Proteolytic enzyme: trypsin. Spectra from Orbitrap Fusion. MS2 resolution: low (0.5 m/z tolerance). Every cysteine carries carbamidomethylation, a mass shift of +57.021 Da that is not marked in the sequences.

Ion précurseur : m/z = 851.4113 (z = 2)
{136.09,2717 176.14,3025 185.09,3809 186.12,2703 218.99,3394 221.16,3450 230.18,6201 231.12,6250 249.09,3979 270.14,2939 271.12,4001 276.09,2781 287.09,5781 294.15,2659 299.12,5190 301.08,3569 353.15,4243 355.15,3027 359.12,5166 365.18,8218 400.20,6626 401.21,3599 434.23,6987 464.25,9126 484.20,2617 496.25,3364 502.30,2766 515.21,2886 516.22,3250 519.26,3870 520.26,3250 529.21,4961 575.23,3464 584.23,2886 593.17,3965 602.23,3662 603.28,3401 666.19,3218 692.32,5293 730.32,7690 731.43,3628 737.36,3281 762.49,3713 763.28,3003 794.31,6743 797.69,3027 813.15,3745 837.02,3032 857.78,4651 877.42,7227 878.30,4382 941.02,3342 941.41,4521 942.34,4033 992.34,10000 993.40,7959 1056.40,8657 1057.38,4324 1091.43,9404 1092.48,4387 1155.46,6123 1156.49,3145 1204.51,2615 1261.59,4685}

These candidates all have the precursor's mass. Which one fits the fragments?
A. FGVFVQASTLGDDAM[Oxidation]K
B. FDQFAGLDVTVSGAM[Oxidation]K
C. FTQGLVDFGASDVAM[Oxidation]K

C
Counting the matched b and y ions gives 2 for A, 5 for B and 12 for C.

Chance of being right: 99%
Peaks accounted for: a2 221.16; b2-H2O 231.12; b2 249.09; y2-H2O 276.09; y2 294.15; b3-H2O 359.12; y3 365.18; b4 434.23; y4 464.25; b5-H2O or y10++ 529.21; y6 666.19; y7 737.36; y8 794.31; y9 941.41; y10 1056.40; y10 iso1 1057.38; y11 1155.46; y11 iso1 1156.49